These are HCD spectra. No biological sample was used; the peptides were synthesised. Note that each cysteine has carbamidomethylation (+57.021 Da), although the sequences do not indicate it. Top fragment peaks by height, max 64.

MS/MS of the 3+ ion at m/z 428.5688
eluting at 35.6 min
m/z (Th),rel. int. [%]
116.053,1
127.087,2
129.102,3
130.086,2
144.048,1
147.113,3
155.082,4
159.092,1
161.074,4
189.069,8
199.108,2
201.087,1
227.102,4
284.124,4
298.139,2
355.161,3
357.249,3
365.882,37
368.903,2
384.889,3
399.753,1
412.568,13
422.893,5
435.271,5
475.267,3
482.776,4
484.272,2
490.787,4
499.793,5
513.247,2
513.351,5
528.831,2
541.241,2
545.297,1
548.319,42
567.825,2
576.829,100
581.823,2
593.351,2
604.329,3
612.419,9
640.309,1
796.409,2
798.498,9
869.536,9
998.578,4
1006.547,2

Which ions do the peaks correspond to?
127.087 internal GP-CO | 129.102 y1-H2O | 130.086 y1-NH3 | 147.113 y1 | 155.082 internal GP | 159.092 W immonium | 161.074 a2 | 189.069 b2 | 199.108 internal PE-CO | 201.087 internal EA | 227.102 internal PE | 284.124 internal GPE | 298.139 internal PEA | 355.161 internal GPEA | 357.249 y3 | 365.882 y9³⁺ | 384.889 y10³⁺ | 399.753 y6²⁺ | 422.893 precursor-NH3³⁺ | 435.271 y7²⁺ | 490.787 y8-H2O²⁺ | 499.793 y8²⁺ | 513.351 y4 | 548.319 y9²⁺ | 567.825 y10-H2O²⁺ | 576.829 y10²⁺ | 612.419 y5 | 798.498 y6 | 869.536 y7 | 998.578 y8

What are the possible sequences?
MGPEAWVRPLK
Reliability: high
Runners-up: none found